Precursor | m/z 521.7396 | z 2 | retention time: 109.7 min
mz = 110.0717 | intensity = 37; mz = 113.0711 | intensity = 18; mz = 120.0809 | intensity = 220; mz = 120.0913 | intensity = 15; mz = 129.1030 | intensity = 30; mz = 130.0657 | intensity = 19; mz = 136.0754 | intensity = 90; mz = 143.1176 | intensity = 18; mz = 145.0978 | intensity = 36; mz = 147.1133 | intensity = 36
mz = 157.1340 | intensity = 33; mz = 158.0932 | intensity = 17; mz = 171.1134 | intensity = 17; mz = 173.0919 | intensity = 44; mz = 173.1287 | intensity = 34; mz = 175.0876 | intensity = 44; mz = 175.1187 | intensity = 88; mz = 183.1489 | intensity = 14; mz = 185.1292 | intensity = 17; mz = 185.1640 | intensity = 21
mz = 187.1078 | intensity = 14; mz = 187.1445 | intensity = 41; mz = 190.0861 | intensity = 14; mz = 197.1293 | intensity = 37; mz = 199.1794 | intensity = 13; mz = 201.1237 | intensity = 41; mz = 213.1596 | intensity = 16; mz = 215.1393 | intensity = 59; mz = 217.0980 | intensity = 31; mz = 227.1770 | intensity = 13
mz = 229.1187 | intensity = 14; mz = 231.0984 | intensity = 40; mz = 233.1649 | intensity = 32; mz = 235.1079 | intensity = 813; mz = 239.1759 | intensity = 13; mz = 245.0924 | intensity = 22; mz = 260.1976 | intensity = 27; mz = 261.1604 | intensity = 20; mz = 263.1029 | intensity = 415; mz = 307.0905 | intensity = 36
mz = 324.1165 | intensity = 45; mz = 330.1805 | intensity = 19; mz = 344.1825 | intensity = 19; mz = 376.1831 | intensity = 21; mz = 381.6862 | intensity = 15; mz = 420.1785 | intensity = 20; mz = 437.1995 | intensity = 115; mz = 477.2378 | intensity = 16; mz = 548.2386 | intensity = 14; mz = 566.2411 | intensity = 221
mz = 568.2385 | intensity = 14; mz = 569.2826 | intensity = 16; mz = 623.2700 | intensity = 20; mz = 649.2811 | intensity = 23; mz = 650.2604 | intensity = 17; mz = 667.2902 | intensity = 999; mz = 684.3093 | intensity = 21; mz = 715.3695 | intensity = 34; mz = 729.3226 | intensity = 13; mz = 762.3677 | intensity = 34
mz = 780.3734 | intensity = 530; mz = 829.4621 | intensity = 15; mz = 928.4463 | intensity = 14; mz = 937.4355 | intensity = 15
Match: DFITEIC[Methylthio]R
How sure: near certain, 99%
Mods: methylthio (MMTS) blocking on C7
Chemical formula: C44H71N11O14S2
Explained intensity: 81%
Backbone bonds with an ion: 6 of 7
From protein: Polyribonucleotide nucleotidyltransferase 1, mitochondrial (Pnpt1, G3V6G7)
Position in protein: 662-669
Protein's organism: Rattus norvegicus
Observed mass: 1041.465 Da
Peak identities:
667.2902 y5
235.1079 a2
780.3734 y6
263.1029 b2
566.2411 y4
120.0809 imm F
437.1995 y3
175.1187 y1
215.1393 int. IT
324.1165 y2
187.1445 int. IT-28
231.0984 int. TE
197.1293 int. IT-18
307.0905 y2-17
762.3677 y6-18
233.1649 int. FI-28
649.2811 y5-18
245.0924 b2-18
376.1831 b3
261.1604 int. FI
344.1825 int. ITE
158.0932 y1-17
650.2604 y5-17
477.2378 b4
381.6862 y6-18^2+

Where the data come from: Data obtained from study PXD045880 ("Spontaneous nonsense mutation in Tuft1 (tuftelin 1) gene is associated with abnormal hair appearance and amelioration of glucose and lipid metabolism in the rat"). Sample organism: Rattus norvegicus. Conditions of this sample: strain: BXH6 recombinant inbred; material: liver; genotype: wild type. Digested with trypsin. Acquired on Orbitrap Exploris 480 with HCD.